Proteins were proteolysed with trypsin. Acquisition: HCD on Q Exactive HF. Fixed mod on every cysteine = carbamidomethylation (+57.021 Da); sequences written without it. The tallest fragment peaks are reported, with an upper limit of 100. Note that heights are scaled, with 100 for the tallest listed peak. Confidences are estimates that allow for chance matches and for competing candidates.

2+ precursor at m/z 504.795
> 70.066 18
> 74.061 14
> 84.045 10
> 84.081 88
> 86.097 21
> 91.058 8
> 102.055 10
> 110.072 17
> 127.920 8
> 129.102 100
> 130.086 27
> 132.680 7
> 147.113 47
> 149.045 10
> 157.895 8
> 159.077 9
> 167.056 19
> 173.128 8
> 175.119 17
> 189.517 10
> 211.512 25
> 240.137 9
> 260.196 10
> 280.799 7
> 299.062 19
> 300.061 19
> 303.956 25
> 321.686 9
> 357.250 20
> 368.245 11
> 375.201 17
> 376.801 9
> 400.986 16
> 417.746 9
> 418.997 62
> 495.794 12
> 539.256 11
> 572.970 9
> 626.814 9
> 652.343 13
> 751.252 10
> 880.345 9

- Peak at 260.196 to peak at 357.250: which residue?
  Gap: 97.054 | Match: proline (P) | Residue mass: 97.053

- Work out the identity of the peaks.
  {"y1": 147.11, "y2": 260.20, "y3": 357.25, "y6²⁺": 368.25, "b2": 159.08, "b5": 539.26, "b6": 652.34, "b7²⁺": 375.20, "y1-H2O": 129.10, "y1-NH3": 130.09, "a1": 74.06, "precursor-H2O²⁺": 495.79, "immonium P": 70.07, "immonium K-NH3": 84.08, "immonium L/I": 86.10, "immonium H": 110.07}

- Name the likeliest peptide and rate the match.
  TGDHKLPLK
How sure: 99%

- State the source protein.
  Cardiomyopathy-associated protein 5 (Cmya5, Q70KF4), residues 928 to 936.

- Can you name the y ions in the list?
  y1, y2, y3 and y6.

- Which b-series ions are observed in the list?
  b2, b5, b6 and b7.